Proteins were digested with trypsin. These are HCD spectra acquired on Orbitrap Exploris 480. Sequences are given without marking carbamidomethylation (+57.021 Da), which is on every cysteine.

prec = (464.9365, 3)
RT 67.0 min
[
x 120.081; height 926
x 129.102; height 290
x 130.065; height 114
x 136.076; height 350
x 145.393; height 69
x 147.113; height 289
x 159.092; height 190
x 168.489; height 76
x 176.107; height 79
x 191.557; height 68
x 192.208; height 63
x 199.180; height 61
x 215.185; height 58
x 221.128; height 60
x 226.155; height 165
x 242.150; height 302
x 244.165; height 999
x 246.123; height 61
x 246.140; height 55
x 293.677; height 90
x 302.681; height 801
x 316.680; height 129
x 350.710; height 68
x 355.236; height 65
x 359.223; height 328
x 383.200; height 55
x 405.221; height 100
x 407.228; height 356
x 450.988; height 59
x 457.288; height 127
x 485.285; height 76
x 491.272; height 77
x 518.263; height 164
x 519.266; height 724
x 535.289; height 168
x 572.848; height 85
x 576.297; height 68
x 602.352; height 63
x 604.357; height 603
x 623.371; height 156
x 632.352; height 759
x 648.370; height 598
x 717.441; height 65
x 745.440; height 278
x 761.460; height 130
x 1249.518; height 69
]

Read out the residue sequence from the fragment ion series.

Precursor (3+) at m/z 464.9365: neutral mass 1391.788 Da.

y ladder (C-terminus first), start = water + proton (19.018):
y1 147.113: +128.095 = K
y2 244.165: +97.052 = P
y3 407.228: +163.063 = Y
y4 535.289: +128.061 = Q
y5 648.370: +113.081 = L/I
y6 761.460: +113.090 = L/I
From the last y ion to the intact peptide (MH+): 631.33 = residues left unassigned

Here is the b series, read from the N-terminus and starting from a proton (1.007):
b? 405.221: +404.214 = residues left unassigned
b? 519.266: +114.045 = N
b? 632.352: +113.086 = L/I
b? 745.440: +113.088 = L/I

Combined: (404.214 Da)NLLLQYPK. These steps give only the mass of each gap. L is written for L/I.

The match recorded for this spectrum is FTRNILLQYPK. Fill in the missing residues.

FTR accounts for the 404.214 gap (calc. 404.217).
The whole peptide comes to 1391.793 Da, against 1391.788 measured.

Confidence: 0.99
Fragment ions: 120.08 is F immonium, 129.10 is y1-H2O, 136.08 is Y immonium, 147.11 is y1, 221.13 is a2, 226.16 is y2-H2O, 242.15 is internal LQ, 244.17 is y2, 316.68 is b5 2+, 355.24 is internal LLQ, 405.22 is b3, 407.23 is y3, 485.29 is b8-NH3 2+, 491.27 is a4, 518.26 is y4-NH3, 519.27 is b4, 535.29 is y4, 572.85 is y9 2+, 604.36 is a5, 623.37 is y10 2+, 632.35 is b5, 648.37 is y5, 717.44 is a6, 745.44 is b6, 761.46 is y6